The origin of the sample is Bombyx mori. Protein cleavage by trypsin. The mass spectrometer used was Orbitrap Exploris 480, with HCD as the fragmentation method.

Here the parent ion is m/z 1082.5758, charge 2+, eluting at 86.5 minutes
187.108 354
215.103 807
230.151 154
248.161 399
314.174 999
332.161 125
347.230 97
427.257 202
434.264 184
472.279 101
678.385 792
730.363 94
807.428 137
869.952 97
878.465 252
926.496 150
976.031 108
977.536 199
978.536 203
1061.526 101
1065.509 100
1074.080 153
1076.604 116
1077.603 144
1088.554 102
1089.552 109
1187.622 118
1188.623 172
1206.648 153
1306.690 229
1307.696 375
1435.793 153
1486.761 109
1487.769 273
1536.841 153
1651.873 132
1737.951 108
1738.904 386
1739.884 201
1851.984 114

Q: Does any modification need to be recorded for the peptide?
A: None.

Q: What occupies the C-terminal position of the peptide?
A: Lysine (K).

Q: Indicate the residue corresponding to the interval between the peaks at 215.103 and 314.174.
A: Between the peaks lies a gap of 99.071, matching valine (V), for which the residue mass is 99.068.

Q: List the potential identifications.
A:
#1 DVVISDTKTEVVAEPFSVTK [confident]

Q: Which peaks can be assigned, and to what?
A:
248.161	y2 +TK
347.230	y3 +V
434.264	y4 +S
678.385	y6 +PF
807.428	y7 +E
878.465	y8 +A
977.536	y9 +V
1076.604	y10 +V
1306.690	y12 +TE
215.103	b2 +DV
314.174	b3 +V
427.257	b4 +I
730.363	b7 +SDT
1088.554	b10 +KTE
1187.622	b11 +V
1486.761	b14 +VAE
230.151	y2-H2O
1188.623	y11-NH3
187.108	a2
332.161	internal PFS
978.536	y9 isotope
1077.603	y10 isotope
1089.552	b10 isotope

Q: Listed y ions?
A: y2, y3, y4, y6, y7, y8, y9, y10 and y12.

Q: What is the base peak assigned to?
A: m/z 314.174 is labelled b3, which refers to the first 3 residues (DVV), charge 1+.

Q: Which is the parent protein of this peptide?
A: Peptidyl-prolyl cis-trans isomerase (733019, Q1HPL6), residues 182 to 201; number of other genes with the same peptide: 1.

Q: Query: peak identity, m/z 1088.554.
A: The identity of the m/z 1088.554 peak is b10: the first 10 residues (DVVISDTKTE), charge 1+.